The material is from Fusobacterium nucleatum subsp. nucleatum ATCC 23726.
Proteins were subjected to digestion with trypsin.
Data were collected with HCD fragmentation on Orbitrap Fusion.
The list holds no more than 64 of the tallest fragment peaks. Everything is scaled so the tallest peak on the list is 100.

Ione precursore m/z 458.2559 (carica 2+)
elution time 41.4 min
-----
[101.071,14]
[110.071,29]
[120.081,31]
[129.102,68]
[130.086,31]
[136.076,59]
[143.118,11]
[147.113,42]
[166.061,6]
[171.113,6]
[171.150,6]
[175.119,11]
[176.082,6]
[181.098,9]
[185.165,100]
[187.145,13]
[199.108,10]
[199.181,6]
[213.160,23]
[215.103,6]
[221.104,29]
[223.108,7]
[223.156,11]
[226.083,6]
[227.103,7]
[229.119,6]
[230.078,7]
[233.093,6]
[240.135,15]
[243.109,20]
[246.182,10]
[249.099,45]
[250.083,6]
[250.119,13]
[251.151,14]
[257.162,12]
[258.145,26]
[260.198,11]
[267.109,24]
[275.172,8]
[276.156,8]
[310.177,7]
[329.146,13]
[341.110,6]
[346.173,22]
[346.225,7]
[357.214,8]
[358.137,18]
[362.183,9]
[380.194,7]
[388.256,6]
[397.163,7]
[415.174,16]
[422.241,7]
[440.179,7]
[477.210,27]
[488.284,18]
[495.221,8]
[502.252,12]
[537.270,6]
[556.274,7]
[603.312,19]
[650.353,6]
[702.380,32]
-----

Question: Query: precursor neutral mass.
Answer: Neutral mass = 2 × (m/z − 1.00728) = 914.497 Da.

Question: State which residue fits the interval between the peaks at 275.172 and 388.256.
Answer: The observed gap, 113.084, agrees with the residue mass of leucine or isoleucine (L/I), 113.084.

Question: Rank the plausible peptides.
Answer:
  NYHILQK (almost certain)

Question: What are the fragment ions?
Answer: y1-H2O 129.102 | immonium Y 136.076 | y1 147.113 | y1-NH3 130.086 | immonium H 110.071 | y2-NH3 258.145 | b3 415.174 | immonium Q 101.071 | a2 250.119 | y2-H2O 257.162 | y2 275.172 | b3-H2O 397.163 | y3 388.256
Probable co-eluting peptide: EHLDFQK/2 at m/z 458.73, with b2 267.109 | b3 380.194 | y3 422.241 | b4 495.221 | y4 537.270 | y5 650.353